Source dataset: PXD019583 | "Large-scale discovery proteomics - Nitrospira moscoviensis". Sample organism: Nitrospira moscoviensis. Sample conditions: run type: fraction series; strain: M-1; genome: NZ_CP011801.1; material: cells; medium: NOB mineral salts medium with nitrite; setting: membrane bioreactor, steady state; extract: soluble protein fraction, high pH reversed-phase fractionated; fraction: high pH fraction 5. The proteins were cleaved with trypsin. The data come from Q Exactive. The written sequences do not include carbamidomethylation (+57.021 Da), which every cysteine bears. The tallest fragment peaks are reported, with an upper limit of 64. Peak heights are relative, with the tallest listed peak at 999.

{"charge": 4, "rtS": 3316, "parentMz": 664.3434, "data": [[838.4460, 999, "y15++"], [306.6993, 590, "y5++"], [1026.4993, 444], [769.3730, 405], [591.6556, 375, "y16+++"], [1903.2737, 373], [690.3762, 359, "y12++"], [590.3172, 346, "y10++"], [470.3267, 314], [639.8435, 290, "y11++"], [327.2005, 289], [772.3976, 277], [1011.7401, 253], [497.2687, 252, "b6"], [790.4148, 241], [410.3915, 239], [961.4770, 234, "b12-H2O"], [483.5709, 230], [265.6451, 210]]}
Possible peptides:
1. VPGAATAAGEGPPAQTVHSLDDLRPAR (90%)
Molecular formula: C113H184N36O38 | Theoretical neutral mass: 2653.3572 Da | Error: -4.8 ppm | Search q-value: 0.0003 | Source protein: Cobalamin B12-binding/Radical SAM family protein (NITMOv2_4835, A0A0K2GJS1) | Location: 144-170